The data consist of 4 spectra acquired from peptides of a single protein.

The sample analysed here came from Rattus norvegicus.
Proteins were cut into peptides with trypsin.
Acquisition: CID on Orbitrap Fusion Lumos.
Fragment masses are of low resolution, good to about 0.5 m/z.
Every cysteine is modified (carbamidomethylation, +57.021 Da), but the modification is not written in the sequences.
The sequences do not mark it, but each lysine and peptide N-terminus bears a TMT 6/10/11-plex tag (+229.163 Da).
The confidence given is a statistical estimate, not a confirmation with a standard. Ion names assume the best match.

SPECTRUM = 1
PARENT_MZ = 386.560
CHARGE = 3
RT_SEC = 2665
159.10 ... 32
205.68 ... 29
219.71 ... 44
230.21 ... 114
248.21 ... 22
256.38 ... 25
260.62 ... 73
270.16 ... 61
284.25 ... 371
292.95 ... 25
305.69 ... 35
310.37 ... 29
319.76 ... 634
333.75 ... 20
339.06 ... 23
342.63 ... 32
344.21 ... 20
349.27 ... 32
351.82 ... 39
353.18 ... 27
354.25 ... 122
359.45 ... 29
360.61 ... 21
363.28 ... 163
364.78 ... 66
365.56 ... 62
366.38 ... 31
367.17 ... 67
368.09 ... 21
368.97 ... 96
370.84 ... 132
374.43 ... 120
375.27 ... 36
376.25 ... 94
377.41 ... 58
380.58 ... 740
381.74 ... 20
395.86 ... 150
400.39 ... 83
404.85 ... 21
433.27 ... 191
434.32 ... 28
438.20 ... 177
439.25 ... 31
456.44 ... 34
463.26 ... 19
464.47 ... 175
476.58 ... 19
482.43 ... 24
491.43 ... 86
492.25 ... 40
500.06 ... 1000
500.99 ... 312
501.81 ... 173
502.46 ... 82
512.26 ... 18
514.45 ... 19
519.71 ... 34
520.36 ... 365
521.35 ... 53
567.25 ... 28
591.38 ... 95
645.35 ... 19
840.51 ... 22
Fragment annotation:
- p-H2O+++, 380.58
- b4++, 319.76
- b3++, 284.25
- y3, 520.36
- y2, 433.27
- b2, 438.20
- b5++, 363.28
- b5-H2O++, 354.25
- y4, 591.38
- y1, 376.25
- y3++, 260.62
- y3 isotope, 521.35
- b2 isotope, 439.25
- y2 isotope, 434.32
- b3, 567.25
First choice: AHEASGK
Conf.: good, 95%

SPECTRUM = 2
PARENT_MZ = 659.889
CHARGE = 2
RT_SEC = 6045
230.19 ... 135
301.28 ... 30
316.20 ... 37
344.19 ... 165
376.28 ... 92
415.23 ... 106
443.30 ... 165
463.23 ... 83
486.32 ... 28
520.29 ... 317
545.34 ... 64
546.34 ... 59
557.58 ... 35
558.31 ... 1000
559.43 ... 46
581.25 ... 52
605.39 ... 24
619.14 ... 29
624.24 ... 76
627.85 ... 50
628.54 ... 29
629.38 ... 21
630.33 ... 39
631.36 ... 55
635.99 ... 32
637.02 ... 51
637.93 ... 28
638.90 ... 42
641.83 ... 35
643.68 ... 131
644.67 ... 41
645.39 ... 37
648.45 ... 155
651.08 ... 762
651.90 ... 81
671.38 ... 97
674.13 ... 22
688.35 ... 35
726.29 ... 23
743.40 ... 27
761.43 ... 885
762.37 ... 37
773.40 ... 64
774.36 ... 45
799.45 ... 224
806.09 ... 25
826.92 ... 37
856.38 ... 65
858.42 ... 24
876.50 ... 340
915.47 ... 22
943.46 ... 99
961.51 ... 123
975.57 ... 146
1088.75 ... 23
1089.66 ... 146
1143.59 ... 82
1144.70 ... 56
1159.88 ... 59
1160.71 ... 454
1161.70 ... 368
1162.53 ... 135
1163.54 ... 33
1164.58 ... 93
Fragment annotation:
- b3, 558.31
- y5, 761.43
- p-H2O++, 651.08
- y6, 876.50
- y3, 520.29
- b5, 799.45
- b1, 344.19
- b2, 443.30
- y4, 648.45
- y7, 975.57
- a2, 415.23
- b7, 943.46
- b4, 671.38
- y1, 376.28
- y2, 463.23
- b6, 856.38
- y4-NH3, 631.36
- b3 isotope, 559.43
- y4-H2O, 630.33
- y5 isotope, 762.37
- a1, 316.20
- y5-H2O, 743.40
- y6-H2O, 858.42
- a7, 915.47
First choice: NVDLQGSK
Conf.: firm, 99%

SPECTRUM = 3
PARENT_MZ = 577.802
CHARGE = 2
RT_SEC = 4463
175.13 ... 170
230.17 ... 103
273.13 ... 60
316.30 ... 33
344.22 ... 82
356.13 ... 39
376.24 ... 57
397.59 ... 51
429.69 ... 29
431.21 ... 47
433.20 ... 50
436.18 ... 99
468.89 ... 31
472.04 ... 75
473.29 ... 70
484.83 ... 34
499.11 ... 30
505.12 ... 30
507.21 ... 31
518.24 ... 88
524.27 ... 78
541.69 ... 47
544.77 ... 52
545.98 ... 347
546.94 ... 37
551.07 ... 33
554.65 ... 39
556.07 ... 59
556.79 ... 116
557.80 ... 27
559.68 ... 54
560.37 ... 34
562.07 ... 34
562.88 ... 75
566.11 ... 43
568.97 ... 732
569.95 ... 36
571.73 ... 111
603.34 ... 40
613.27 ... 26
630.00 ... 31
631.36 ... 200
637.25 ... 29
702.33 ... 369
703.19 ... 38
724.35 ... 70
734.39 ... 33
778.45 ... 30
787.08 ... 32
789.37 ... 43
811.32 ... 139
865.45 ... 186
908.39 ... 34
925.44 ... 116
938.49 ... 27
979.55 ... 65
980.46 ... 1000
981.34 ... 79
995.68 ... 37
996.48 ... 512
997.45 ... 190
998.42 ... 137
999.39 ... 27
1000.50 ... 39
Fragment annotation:
- b7, 980.46
- p-H2O++, 568.97
- b5, 702.33
- b4, 631.36
- b6, 865.45
- y1, 175.13
- y7, 811.32
- y3-NH3, 436.18
- b3, 518.24
- b1, 344.22
- b7 isotope, 981.34
- y4, 524.27
- y6, 724.35
- y2-NH3, 273.13
- b2, 431.21
- a4, 603.34
- b5 isotope, 703.19
- a1, 316.30
- y4-NH3, 507.21
- y5, 637.25
- b4-H2O, 613.27
First choice: NSSIAYDR
Conf.: firm, 99%

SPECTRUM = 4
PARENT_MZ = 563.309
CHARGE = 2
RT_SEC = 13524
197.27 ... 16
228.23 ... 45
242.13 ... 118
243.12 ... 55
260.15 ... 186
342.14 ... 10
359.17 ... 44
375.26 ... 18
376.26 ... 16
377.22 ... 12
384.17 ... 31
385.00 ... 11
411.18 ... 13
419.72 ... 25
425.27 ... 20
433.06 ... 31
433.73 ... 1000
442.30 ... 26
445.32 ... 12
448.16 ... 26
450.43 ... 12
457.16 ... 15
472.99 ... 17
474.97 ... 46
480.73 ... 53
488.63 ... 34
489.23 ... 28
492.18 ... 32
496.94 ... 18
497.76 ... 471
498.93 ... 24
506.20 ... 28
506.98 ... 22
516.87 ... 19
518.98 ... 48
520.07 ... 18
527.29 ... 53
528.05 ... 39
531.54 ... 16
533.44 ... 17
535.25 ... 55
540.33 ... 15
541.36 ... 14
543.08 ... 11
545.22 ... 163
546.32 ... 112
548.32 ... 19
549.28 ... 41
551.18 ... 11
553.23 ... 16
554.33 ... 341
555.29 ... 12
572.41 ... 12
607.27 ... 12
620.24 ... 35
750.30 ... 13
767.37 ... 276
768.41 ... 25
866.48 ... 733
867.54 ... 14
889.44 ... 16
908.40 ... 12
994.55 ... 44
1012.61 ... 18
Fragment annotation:
- b5, 866.48
- p-H2O++, 554.33
- y6 or b4, 767.37
- y2, 260.15
- y2-H2O, 242.13
- b6, 994.55
- b5 isotope, 867.54
First choice: EFNFVQL
Conf.: good, 90%
Alternatives: FENFVQL (speculative, 10%)
These differ by one swap of neighbours.

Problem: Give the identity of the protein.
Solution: Argininosuccinate lyase (Asl, P20673).

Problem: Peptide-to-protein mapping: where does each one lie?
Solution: NSSIAYDR (25-32), NVDLQGSK (36-43), EFNFVQL (267-273), AHEASGK (387-393).

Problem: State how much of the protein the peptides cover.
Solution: Coverage 7% (30/461 residues).